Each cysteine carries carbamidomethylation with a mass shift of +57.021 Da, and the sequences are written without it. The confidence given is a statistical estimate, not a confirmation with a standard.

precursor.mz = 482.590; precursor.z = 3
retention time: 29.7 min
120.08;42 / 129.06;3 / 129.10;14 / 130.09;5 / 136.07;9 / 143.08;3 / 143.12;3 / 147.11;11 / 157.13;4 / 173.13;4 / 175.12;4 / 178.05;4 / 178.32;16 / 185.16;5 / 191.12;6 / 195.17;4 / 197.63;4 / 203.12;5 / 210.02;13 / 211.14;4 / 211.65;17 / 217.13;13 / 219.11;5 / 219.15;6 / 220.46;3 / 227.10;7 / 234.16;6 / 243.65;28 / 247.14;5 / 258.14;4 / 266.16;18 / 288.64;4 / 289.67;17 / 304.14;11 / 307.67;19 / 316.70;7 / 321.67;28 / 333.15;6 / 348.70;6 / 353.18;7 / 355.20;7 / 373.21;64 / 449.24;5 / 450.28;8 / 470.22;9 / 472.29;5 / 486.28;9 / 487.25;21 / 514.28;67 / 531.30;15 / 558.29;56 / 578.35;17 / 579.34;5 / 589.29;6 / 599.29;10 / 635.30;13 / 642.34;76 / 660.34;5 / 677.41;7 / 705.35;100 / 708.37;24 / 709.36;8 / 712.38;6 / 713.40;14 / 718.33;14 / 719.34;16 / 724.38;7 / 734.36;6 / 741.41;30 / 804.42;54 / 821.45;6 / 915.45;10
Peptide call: M[Oxidation]RPLQVFANPEK
ID confidence: confident, 99%
Modified residues: oxidation on M1 | Calculated monoisotopic mass: 1444.7497 Da | Explained intensity: 63% | Backbone bonds with an ion: 8 of 11 | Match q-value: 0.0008 | Precursor neutral mass: 1444.748 Da
Peak annotations:
| m/z | ion |
|---|---|
| 120.08 | F immonium |
| 129.10 | y1-H2O+ |
| 130.09 | y1-NH3+ |
| 147.11 | y1+ |
| 191.12 | int FA-CO |
| 211.14 | int PL |
| 219.11 | int FA |
| 219.15 | int VF-CO |
| 227.10 | int PE |
| 247.14 | int VF |
| 258.14 | y2-H2O+ |
| 304.14 | b2+ |
| 321.67 | b5++ |
| 333.15 | int FAN |
| 353.18 | y6++ |
| 355.20 | y3-H2O+ |
| 373.21 | y3+ |
| 450.28 | b4-CH4SO+ |
| 470.22 | y4-NH3+ |
| 486.28 | a4+ |
| 487.25 | y4+ |
| 514.28 | b4+ |
| 558.29 | y5+ |
| 642.34 | b5+ |
| 705.35 | y6+ |
| 724.38 | b6-NH3+ |
| 741.41 | b6+ |
| 804.42 | y7+ |
| 915.45 | y8-NH3+ |

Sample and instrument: Digestion was done with trypsin. Tandem mass spectra were obtained on LTQ Orbitrap Elite by means of HCD fragmentation.